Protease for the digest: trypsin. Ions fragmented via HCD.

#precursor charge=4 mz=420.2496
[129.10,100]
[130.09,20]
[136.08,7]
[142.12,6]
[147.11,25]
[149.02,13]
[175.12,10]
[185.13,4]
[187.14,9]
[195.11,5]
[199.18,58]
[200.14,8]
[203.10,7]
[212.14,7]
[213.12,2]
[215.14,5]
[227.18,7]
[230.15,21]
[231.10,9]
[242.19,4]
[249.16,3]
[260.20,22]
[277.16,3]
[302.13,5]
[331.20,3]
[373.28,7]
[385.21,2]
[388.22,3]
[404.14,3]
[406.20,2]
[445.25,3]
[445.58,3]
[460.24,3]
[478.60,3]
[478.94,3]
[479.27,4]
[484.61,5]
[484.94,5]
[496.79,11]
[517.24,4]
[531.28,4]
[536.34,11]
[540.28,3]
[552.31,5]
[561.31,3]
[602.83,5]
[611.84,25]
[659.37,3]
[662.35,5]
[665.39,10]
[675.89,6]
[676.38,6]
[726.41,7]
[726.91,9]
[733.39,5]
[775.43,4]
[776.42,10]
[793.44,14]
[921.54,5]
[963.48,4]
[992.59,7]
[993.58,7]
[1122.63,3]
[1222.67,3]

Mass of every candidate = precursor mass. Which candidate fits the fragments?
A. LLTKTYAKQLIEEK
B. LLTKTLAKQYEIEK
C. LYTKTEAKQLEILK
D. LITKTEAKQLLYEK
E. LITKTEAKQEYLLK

The answer is E, LITKTEAKQEYLLK. The matched b and y ions number 9 for A, 8 for B, 5 for C, 14 for D and 16 for E.

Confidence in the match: 99%
Fragment annotation: y1-H2O 129.10, a2 199.18, y1 147.11, y10 2+ 611.84, y2 260.20, internal TK 230.15, y1-NH3 130.09, y6 793.44, y4 536.34, y8 2+ 496.79, y5 665.39, y6-NH3 776.42, y12 2+ 13C 726.91, y3 2+ 187.14, internal TE 231.10, internal AK 200.14, y3 373.28, immonium Y 136.08, b2 227.18, internal TE-CO 203.10, y12 2+ 726.41, internal TK-H2O 212.14, y11 2+ 675.89, y7 921.54, y9-H2O 2+ 552.31, y12 3+ 13C 484.94, internal TEA 302.13, y12 3+ 484.61, internal IT 215.14, y10-H2O 2+ 602.83, y6-H2O 775.43, y2-H2O 242.19, internal TKTE 460.24, y9 2+ 561.31, y6-H2O 2+ 388.22, internal YL-CO 249.16, internal TKT 331.20, y10 1222.67, internal YL 277.16, internal EYL 406.20